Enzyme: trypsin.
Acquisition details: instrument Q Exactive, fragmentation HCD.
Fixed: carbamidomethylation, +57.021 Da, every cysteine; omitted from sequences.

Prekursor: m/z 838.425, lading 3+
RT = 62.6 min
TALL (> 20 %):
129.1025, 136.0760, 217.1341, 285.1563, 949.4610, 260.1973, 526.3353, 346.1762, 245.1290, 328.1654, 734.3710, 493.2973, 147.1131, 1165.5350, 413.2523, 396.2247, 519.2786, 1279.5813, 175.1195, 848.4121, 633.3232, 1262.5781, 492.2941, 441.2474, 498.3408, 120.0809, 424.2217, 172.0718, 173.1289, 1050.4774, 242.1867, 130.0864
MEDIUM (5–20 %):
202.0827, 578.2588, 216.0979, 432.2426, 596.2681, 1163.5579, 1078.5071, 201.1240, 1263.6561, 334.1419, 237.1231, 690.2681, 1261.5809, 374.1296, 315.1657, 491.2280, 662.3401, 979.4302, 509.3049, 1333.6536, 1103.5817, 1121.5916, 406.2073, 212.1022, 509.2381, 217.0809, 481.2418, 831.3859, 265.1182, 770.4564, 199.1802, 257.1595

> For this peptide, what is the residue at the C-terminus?
K = lysine.

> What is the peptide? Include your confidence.
LKNGIPFTYSINSETNTNSGDIK
Probability correct: 99%

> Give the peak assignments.
y1-H2O (129.1025) | imm Y (136.0760) | internal PF-CO (217.1341) | internal NGI (285.1563) | y9 (949.4610) | y2 (260.1973) | b5 (526.3353) | internal PFT (346.1762) | internal PF (245.1290) | internal PFT-H2O (328.1654) | y7 (734.3710) | y1 (147.1131) | y11 (1165.5350) | b4 (413.2523) | b4-NH3 (396.2247) | y5 (519.2786) | y12 (1279.5813) | y8 (848.4121) | y6 (633.3232) | a5 (498.3408) | imm F (120.0809) | internal NG (172.0718) | internal SI-CO (173.1289) | b2 (242.1867) | y1-NH3 (130.0864) | internal NS (202.0827) | internal TN (216.0979) | y4 (432.2426) | internal PFTYS (596.2681) | y10 (1078.5071) | internal SI (201.1240) | internal TY-CO (237.1231) | internal NSGD (374.1296) | internal SIN (315.1657) | b5-NH3 (509.3049) | b10-H2O (1103.5817) | b10 (1121.5916) | internal PFTY (509.2381) | internal SE (217.0809) | y8-NH3 (831.3859) | internal TY (265.1182) | b7 (770.4564)
Another precursor seems to contribute: QTIAVLASDDSSALER [z=2] - y1 (175.1195) | y9 (979.4302) | y10 (1050.4774) | y11 (1163.5579) | y13 (1333.6536)